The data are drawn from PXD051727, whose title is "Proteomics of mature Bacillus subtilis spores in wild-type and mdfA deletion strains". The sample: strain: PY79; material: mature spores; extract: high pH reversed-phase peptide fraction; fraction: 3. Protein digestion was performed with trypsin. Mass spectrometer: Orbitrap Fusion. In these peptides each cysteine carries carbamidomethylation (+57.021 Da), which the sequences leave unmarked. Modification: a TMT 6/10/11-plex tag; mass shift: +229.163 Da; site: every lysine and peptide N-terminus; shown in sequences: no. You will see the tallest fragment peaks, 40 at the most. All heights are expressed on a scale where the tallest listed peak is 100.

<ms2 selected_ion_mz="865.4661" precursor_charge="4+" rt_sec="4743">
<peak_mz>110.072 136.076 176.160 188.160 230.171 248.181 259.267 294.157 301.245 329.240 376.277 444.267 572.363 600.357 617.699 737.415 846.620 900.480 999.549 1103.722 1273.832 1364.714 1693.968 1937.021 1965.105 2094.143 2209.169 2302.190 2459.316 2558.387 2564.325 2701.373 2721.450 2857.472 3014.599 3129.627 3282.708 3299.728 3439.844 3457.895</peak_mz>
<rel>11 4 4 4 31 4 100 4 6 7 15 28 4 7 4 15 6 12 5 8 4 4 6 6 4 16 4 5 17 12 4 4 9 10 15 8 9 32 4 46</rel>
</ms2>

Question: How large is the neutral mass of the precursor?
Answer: It is 3457.835 Da, since (m/z − 1.00728) × 4 gives that value.

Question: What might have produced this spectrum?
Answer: VDGVHYVHLDEDRYEEAVGAELKK
Probability: 99%

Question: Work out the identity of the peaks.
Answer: 230.171 = whole tag, 444.267 = b2, 376.277 = y1, 737.415 = b5, 900.480 = b6, 110.072 = immonium H, 1103.722 = y6, 600.357 = b4, 329.240 = b1, 846.620 = y3, 301.245 = a1, 999.549 = b7, 136.076 = immonium Y, 1273.832 = y8, 572.363 = a4, 1364.714 = b10, 617.699 = y12(3+), 294.157 = GVH internal

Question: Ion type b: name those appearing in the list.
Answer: b1, b2, b4, b5, b6, b7 and b10.

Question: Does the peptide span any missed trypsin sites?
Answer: Yes; the enzyme missed 2, after R13 and K23.